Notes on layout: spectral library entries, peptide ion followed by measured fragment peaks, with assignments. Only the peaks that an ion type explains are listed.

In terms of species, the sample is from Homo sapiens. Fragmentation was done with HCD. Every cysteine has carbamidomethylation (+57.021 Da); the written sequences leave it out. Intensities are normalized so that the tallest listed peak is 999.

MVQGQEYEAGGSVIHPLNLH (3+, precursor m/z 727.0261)
156.077 433 y1
186.088 162 internal-QG
203.121 999 a2
228.134 148 internal-VQ
231.116 525 b2
258.107 133 internal-QE
269.160 116 y2
314.147 132 internal-QGQ
325.186 160 internal-PLN
359.173 234 b3
572.314 195 y11(2+)
593.340 802 y5
607.845 230 y12(2+)
663.348 159 y13-18(2+)
672.362 119 y13(2+)
672.859 136 y13(2+) iso1
730.401 459 y6
753.885 159 y14(2+)
754.388 255 y14(2+) iso1
818.414 126 y15(2+)
843.482 149 y7
910.954 241 y17(2+)
911.448 315 y17(2+) iso1
946.965 442 b18-18(2+)
966.465 197 y18-17(2+)
1143.616 223 y11
1214.665 214 y12
1343.693 98 y13
Confidence: 99%

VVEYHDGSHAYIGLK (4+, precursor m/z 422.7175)
129.102 524 y1-18
130.087 516 y1-17
136.076 792 Y immonium
147.113 627 y1
171.149 999 a2
199.144 370 b2
260.197 145 y2
317.218 396 y3
399.870 207 y11(3+)
401.233 112 y7(2+)
430.302 188 y4
454.226 167 y12(3+)
473.262 111 y9(2+)
530.262 101 y14(3+)
530.598 112 y14(3+) iso1
530.775 194 y10(2+)
593.369 233 y5
599.304 358 y11(2+)
664.406 309 y6
680.836 356 y12(2+)
1060.551 278 y10
Confidence: 99%

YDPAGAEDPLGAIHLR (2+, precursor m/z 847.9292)
136.076 84 Y immonium
141.102 105 internal-PA-28
169.097 111 internal-PA
175.119 80 y1
213.087 17 internal-DP
226.118 136 internal-PAG
251.103 51 a2
251.149 20 internal-IH
279.097 57 b2
284.124 74 internal-DPA
288.203 113 y2
297.156 105 internal-PAGA
341.144 22 internal-DPAG
373.133 21 internal-GAED
376.150 29 b3
425.260 151 y3
426.196 106 internal-PAGAE
447.184 32 b4
504.208 66 b5
538.346 81 y4
541.225 413 internal-PAGAED
575.248 124 b6
609.390 20 y5
624.837 68 y12(2+)
660.354 27 y13(2+)
666.402 175 y6
699.881 29 y14-18(2+)
700.378 31 y14-17(2+)
704.288 60 b7
708.882 977 y14(2+)
766.390 22 y15(2+)
766.896 24 y15(2+) iso1
779.487 50 y7
819.311 73 b8
876.538 999 y8
991.566 211 y9
1120.608 231 y10
1191.654 136 y11
1248.673 318 y12
1319.709 88 y13
1416.766 64 y14
Confidence: 99%

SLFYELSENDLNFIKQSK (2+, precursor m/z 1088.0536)
120.081 856 F immonium
129.102 330 y1-18
136.076 389 Y immonium
147.113 100 y1
173.129 668 a2
201.124 929 b2
215.139 94 internal-EL-28
234.145 205 y2
243.134 86 internal-EL
261.160 80 internal-LF
265.119 167 internal-YE-28
283.144 678 internal-FY-28
293.114 495 internal-YE
311.140 451 internal-FY
312.156 136 internal-ELS-18
330.166 98 internal-ELS
330.182 148 b3-18
343.162 156 internal-NDL
344.194 258 y3-18
345.177 246 y3-17
348.192 999 b3
362.204 336 y3
375.203 184 internal-LNF
406.197 162 internal-YEL
440.182 448 internal-FYE
446.152 109 internal-SEND
472.288 139 y4-18
483.259 122 a4
490.231 78 internal-DLNF
490.299 799 y4
511.255 171 b4
553.267 115 internal-LFYE
603.383 371 y5
612.303 131 a5
622.287 193 b5-18
640.298 241 b5
750.452 220 y6
864.495 200 y7
977.581 185 y8
1092.603 112 y9
1206.649 186 y10
1335.695 205 y11
1405.699 150 y12-17
1422.724 556 y12
1518.779 95 y13-17
1535.806 256 y13
1664.850 139 y14
Confidence: 99%

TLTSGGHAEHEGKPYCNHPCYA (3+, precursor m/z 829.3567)
136.076 30 Y immonium
186.124 33 internal-GK
187.144 999 a2
215.139 265 b2
230.096 66 internal-PC-28
253.118 24 y2
258.090 252 internal-PC
296.106 24 internal-YC-28
316.186 57 b3
324.101 44 internal-YC
412.139 25 internal-CNH
413.148 61 y3
421.154 92 internal-PYC
452.227 27 internal-HEGK
510.201 289 y4
591.226 27 y9(2+)
647.261 29 y5
672.255 148 internal-PYCNH
854.399 37 b9
916.875 40 y15(2+)
921.332 44 y7
988.934 33 b18(2+)
1042.427 31 y18(2+)
1042.928 45 y18(2+) iso1
1084.399 36 y8
1085.942 67 y19(2+)
1092.501 42 a11
1120.500 25 b11
1127.958 31 y20-17(2+)
1136.468 123 y20(2+)
1181.449 260 y9
1366.566 58 y11
1632.673 34 y13
Confidence: 99%

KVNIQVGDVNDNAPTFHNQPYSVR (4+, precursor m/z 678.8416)
110.071 949 H immonium
120.081 302 F immonium
136.075 841 Y immonium
158.092 107 y1-17
169.096 103 internal-AP
175.118 426 y1
186.124 97 internal-VN-28
187.107 175 internal-SV
200.138 126 internal-NI-28
214.118 88 internal-VN
215.102 103 internal-DV
228.133 105 internal-NI
230.077 289 internal-ND
272.123 155 internal-VGD
361.219 139 y3
427.302 96 a4
455.304 175 b4
500.750 211 y8(2+)
566.333 142 b5-17
574.289 163 y9(2+)
583.356 215 b5
621.336 591 y5
624.806 99 y10(2+)
664.324 101 y11-18(2+)
673.335 999 y11(2+)
682.422 182 b6
708.855 237 y12(2+)
749.391 206 y6
765.872 205 y13(2+)
823.390 157 y14(2+)
854.472 576 b8
863.434 349 y7
871.893 138 y15-17(2+)
880.412 139 y15(2+)
953.543 115 b9
1000.496 315 y8
1147.550 112 y9
1345.660 161 y11
Confidence: 99%